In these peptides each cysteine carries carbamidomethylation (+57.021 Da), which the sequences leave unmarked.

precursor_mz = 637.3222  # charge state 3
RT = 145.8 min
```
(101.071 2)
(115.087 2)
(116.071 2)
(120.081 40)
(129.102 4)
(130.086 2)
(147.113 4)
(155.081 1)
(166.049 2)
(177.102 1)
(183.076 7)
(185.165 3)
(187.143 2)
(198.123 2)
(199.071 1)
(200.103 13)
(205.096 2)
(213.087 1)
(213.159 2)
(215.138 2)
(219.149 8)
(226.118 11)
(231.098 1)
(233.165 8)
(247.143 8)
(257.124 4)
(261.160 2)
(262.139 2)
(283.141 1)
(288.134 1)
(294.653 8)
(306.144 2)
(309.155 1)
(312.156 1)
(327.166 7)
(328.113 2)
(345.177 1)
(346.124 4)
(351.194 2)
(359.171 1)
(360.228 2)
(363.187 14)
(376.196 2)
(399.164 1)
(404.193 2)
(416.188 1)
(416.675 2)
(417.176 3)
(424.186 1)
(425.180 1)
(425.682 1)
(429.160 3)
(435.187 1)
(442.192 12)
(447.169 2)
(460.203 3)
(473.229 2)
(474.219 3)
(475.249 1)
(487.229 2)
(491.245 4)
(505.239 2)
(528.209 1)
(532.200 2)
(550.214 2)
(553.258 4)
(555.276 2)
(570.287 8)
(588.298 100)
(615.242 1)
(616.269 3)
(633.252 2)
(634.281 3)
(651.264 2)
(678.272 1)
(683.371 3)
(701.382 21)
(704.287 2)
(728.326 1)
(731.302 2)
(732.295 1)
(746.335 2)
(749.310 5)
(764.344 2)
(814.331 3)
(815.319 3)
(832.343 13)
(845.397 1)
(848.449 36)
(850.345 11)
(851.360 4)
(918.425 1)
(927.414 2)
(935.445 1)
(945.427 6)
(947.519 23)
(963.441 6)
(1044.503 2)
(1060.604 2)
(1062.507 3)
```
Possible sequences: {"AQGFTEDTIVFLPQTDK": "almost certain, 99%"}
PTMs: none | Molecular formula: C86H132N20O29 | Monoisotopic mass: 1908.9469 Da | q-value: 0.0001 | Protein: Prostaglandin-H2 D-isomerase (PTGDS, P41222) | Location: 169-185
Peak identities:
y5	588.298
imm F	120.081
y7	848.449
y8	947.519
y6	701.382
y3	363.187
b2	200.103
b8-H2O	832.343
PQTD internal	442.192
PQ internal	226.118
VF-CO internal	219.149
VF internal	247.143
y5-H2O	570.287
y5++	294.653
FL-CO internal	233.165
b2-NH3	183.076
PQT internal	327.166
b9-H2O	945.427
b9	963.441
b7	749.310
TED internal	346.124
y1	147.113
b3	257.124
y1-H2O	129.102
y4	491.245
IV-CO internal	185.165
b10	1062.507
y4-NH3	474.219
b6	634.281
y6-H2O	683.371
b6-H2O	616.269
y6++	351.194
b10-H2O	1044.503
b4	404.193
a4	376.196
b5	505.239
IVF internal	360.228
TEDT internal	447.169
FL internal	261.160
y9	1060.604
IV internal	213.159
GFT internal	306.144
b5-H2O	487.229
b7-H2O	731.302
y2	262.139
TI-CO internal	187.143
TED-H2O internal	328.113
PQ-CO internal	198.123
y1-NH3	130.086
imm Q	101.071
TI internal	215.138
GF internal	205.096
GF-CO internal	177.102
TE internal	231.098
y3-H2O	345.177
GFT-H2O internal	288.134
GFTE internal	435.187
PQT-H2O internal	309.155
TE-H2O internal	213.087
a9	935.445

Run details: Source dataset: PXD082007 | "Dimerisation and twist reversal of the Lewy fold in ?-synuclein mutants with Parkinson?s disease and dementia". Sample origin: Homo sapiens. Digestion protease: trypsin. Fragmented using HCD.